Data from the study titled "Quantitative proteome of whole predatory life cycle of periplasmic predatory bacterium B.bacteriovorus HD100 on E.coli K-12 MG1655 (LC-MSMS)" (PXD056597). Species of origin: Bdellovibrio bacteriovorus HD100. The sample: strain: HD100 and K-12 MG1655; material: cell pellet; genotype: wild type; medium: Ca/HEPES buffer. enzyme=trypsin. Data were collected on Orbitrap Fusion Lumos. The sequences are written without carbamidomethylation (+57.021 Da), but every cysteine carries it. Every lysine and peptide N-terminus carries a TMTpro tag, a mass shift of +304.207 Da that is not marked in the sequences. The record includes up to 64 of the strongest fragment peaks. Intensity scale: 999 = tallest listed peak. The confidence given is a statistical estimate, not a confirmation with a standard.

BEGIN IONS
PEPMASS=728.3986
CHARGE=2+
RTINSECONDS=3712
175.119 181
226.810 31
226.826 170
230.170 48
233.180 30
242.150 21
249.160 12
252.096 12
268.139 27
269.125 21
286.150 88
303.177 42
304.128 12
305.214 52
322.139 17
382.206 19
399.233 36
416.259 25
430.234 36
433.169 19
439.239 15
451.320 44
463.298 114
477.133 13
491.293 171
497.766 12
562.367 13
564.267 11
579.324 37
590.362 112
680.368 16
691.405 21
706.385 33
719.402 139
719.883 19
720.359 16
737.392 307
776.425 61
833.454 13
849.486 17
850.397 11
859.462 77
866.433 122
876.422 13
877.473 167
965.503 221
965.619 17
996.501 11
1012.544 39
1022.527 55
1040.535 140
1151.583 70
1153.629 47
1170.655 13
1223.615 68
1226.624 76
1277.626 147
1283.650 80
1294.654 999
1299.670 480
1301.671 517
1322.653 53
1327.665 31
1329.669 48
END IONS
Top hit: WVEGTYIQR (almost certain)
Precursor mass error: -1.1 ppm
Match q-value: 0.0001
Source protein: Iron-sulfur cluster-binding protein (Bd2614, Q6MK02)
Position in protein: 126-134
Precursor neutral mass: 1454.783 Da
Order not shown by the fragments: none
Marked peaks: y1 at 175.119 | y2 at 303.177 | y3 at 416.259 | y4 at 579.324 | y5 at 680.368 | y6 at 737.392 | y7 at 866.433 | y8 at 965.503 | b1 at 491.293 | b2 at 590.362 | b3 at 719.402 | b4 at 776.425 | b5 at 877.473 | b6 at 1040.535 | b7 at 1153.629 | y2-17 at 286.150 | y3-17 at 399.233 | y6-17 at 720.359 | b5-18 at 859.462 | b6-18 at 1022.527 | a1 at 463.298 | a2 at 562.367 | a3 at 691.405 | a6 at 1012.544 | precursor-17^2 at 719.883 | internal GTY-18 at 304.128 | internal GTY at 322.139 | cleaved tag at 305.214